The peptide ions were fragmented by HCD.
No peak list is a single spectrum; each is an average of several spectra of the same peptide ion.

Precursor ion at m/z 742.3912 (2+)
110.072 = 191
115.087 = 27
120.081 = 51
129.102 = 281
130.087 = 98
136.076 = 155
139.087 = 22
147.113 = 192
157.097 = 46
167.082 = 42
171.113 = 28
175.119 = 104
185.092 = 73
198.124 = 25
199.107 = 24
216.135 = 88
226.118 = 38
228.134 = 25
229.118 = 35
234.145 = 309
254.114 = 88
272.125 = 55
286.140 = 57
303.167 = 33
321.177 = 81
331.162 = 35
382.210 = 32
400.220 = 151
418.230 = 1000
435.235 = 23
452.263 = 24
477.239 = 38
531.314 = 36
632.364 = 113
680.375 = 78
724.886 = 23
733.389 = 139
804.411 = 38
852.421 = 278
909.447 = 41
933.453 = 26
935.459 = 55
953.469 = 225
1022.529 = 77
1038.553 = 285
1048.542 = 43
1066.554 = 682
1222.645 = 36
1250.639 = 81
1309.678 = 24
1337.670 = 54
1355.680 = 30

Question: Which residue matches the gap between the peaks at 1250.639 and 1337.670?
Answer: The gap is 87.031, which matches serine (S), residue mass 87.032.

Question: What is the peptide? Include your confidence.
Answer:
  Q[Gln->pyro-Glu]AIRVEGDTLPSSK	0.99

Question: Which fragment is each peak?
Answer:
- y_1-H2O, 129.10
- y_1-NH3, 130.09
- y_1, 147.11
- int(PS-CO), 157.10
- int(PS-H2O), 167.08
- int(PS), 185.09
- y_2-H2O, 216.14
- int(VE), 229.12
- y_2, 234.15
- int(PSS-H2O), 254.11
- int(PSS), 272.13
- int(VEG), 286.14
- y_3-H2O, 303.17
- y_3, 321.18
- y_4-H2O, 400.22
- y_4, 418.23
- b_4-NH3, 435.24
- b_4, 452.26
- b_9^2, 477.24
- y_5, 531.31
- y_6, 632.36
- b_6, 680.38
- prec-H2O^2, 733.39
- y_8, 804.41
- b_8, 852.42
- y_9, 933.45
- b_9-H2O, 935.46
- b_9, 953.47
- a_10, 1038.55
- b_10-H2O, 1048.54
- b_10, 1066.55
- a_12, 1222.65
- b_12, 1250.64
- a_13, 1309.68
- b_13, 1337.67

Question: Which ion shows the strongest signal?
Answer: m/z 418.230, ion y_4, the last 4 residues (PSSK), charge 1+.

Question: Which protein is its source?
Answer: Histidine biosynthesis bifunctional protein HisB (hisB, P06987), residues 339 to 352.

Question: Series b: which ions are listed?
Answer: b4, b6, b8, b9, b10, b12 and b13.

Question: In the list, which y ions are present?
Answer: y1, y2, y3, y4, y5, y6, y8 and y9.